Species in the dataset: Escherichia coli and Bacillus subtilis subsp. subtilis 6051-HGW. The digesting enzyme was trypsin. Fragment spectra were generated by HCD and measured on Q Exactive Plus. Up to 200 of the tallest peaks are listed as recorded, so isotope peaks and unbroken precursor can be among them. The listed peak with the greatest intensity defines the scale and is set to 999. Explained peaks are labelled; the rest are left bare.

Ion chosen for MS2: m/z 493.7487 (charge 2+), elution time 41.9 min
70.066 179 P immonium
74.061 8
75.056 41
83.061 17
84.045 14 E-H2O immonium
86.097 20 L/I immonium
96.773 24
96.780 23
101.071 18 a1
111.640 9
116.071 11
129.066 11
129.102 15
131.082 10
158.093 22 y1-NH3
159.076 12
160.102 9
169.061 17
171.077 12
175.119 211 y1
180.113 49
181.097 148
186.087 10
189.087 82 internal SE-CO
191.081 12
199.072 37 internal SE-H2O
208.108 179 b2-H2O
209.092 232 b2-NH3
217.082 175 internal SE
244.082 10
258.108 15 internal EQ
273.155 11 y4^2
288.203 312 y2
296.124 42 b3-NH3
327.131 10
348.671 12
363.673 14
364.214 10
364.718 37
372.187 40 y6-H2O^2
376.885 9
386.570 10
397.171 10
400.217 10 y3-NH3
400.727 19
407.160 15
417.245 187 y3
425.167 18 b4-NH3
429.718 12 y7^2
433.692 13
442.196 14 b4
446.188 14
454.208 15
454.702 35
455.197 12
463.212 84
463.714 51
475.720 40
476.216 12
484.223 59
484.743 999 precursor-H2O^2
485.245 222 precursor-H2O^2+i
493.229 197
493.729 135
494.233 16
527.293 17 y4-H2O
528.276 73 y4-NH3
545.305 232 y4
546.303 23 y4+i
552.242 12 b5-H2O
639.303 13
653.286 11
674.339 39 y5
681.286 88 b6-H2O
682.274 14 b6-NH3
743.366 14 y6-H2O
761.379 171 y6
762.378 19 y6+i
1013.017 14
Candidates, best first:
1. QPSEQELR - 0.99
Modifications: none | Elemental formula: C40H67N13O16 | Error: -0.0 ppm | Matched intensity: 74% | Cleavages seen: 7 of 7 | Organism: Escherichia coli